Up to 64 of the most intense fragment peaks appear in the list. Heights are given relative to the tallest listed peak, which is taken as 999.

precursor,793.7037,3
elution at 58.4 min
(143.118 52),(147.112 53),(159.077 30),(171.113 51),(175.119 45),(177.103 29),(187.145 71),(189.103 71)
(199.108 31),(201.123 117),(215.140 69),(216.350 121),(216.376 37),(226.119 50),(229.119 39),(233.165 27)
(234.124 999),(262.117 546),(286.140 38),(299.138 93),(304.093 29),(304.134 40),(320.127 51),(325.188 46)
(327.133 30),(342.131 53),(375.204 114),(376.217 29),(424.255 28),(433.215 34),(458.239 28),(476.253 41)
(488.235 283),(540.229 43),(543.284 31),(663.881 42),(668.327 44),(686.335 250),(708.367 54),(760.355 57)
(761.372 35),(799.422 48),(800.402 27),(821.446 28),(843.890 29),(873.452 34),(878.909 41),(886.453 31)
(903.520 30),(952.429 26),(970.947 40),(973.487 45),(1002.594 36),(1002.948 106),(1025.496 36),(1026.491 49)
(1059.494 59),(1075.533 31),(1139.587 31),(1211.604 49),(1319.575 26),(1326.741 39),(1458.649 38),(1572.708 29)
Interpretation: (+57.02)-GFITM(+15.99)ALNSC(+57.02)HTSSLPTPEDK
P(correct): 70%
Close rivals: none
Annotation: a2 (234.12) | b2 (262.12) | y4 (488.24) | y6 (686.34) | internal SL (201.12) | b3 (375.20) | y18++ (1002.95) | internal IT-CO (187.15) | internal IT (215.14) | b19++ (1059.49) | y1 (147.11) | internal PED (342.13) | internal TM(+15.99)A (320.13) | internal PT-CO (171.11) | y11 (1211.60) | y7 (799.42) | y9 (973.49) | y6-H2O (668.33) | internal PTPED (540.23) | b4 (476.25) | y16++ (878.91) | y5-H2O++ (286.14) | y13 (1458.65) | internal ITM(+15.99)A (433.22) | y8 (886.45) | internal PT (199.11) | y14 (1572.71) | b4-H2O (458.24) | y17++ (952.43)

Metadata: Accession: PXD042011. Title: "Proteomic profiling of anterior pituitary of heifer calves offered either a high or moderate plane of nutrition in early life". Species sampled: Bos taurus. The sample: material: anterior pituitary; time: 21 weeks of age. Cleaved with trypsin. Fragmentation by HCD; spectra measured on Q Exactive HF.